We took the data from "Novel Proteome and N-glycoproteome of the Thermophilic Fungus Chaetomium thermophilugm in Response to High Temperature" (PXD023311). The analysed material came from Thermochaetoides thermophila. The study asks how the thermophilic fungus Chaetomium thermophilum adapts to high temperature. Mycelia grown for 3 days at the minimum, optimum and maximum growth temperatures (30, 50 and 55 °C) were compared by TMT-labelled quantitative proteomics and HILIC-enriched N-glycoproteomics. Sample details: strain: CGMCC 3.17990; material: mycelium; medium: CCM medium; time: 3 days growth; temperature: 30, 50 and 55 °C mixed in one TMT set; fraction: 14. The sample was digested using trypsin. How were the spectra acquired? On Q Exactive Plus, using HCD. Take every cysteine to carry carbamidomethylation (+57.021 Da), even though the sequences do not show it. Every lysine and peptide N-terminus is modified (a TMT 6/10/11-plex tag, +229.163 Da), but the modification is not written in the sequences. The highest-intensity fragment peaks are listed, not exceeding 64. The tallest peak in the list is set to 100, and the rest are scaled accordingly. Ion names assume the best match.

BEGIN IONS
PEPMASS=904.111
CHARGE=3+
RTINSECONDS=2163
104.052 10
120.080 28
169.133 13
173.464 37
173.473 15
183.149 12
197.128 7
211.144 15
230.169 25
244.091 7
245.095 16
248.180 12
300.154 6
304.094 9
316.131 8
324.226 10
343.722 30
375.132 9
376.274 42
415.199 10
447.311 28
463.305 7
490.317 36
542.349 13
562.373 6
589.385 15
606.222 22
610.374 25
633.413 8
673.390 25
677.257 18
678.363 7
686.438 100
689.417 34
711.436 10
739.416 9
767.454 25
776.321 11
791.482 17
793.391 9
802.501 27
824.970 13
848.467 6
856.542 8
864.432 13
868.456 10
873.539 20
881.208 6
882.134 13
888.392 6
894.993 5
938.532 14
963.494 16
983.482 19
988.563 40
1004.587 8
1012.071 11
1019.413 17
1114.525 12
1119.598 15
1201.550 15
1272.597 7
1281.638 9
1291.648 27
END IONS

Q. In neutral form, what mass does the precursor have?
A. Neutral mass: 2709.311 Da; formula: (m/z − 1.00728) × 3.

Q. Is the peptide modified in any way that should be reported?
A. Yes. On the peptide: deamidation on N15.

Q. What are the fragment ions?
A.
imm. M: 104.052
imm. F: 120.080
whole tag: 230.169
int(LAD): 300.154
int(DMG): 304.094
int(ADMG): 375.132
y1: 376.274
y2: 447.311
b3: 542.349
y3: 610.374
b4: 689.417
y4: 739.416
b5: 802.501
y5: 868.456
b6: 873.539
y6: 983.482
b7: 988.563
y7: 1114.525
b8: 1119.598
y8: 1201.550
y9: 1272.597
b10: 1291.648

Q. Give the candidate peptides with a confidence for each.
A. VNVFLADMGDFASMN(deam)EEYAK
Confidence in the match: firm, 99%

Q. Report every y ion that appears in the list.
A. y1, y2, y3, y4, y5, y6, y7, y8 and y9.

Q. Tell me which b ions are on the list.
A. b3, b4, b5, b6, b7, b8 and b10.

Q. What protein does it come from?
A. Uncharacterized protein (CTHT_0059590, G0SET0, Chaetomium thermophilum), residues 75 to 94.

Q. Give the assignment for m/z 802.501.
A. At m/z 802.501 the ion is b5, which denotes the first 5 residues (VNVFL), charge 1+.